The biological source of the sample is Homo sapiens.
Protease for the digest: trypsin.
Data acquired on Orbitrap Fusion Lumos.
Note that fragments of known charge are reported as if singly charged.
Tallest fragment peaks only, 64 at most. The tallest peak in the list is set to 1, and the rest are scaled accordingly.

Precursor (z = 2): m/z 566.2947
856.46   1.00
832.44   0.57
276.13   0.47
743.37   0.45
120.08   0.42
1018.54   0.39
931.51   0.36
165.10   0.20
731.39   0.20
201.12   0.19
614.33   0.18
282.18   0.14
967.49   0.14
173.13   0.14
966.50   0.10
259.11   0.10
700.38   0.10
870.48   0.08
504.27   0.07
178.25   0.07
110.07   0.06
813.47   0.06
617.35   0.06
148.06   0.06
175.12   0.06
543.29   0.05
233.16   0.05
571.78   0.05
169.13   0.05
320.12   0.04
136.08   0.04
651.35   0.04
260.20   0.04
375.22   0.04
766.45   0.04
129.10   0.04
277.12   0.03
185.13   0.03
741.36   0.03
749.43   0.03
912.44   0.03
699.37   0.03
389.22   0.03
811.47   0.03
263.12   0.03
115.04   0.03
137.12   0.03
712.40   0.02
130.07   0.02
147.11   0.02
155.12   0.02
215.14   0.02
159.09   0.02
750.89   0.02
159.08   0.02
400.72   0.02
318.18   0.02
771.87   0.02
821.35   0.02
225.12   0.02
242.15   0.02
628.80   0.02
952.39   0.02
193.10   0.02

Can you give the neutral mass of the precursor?
By the relation M = (m/z − 1.00728) × 2, M is 1130.575 Da.

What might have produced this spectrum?
FQIEANFPR[+10.0083] (prob. 99%)

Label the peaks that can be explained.
185.13  y1 +R[+10.0083]
282.18  y2 +P
543.29  y4 +NF
614.33  y5 +A
743.37  y6 +E
856.46  y7 +I
276.13  b2 +FQ
389.22  b3 +I
966.50  y8-H2O
967.49  y8-NH3
259.11  b2-NH3
242.15  QI internal
120.08  immonium F

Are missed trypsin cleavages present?
No.

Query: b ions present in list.
b2 and b3.

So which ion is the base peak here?
m/z 856.46: y7, the last 7 residues (IEANFPR), charge 1+.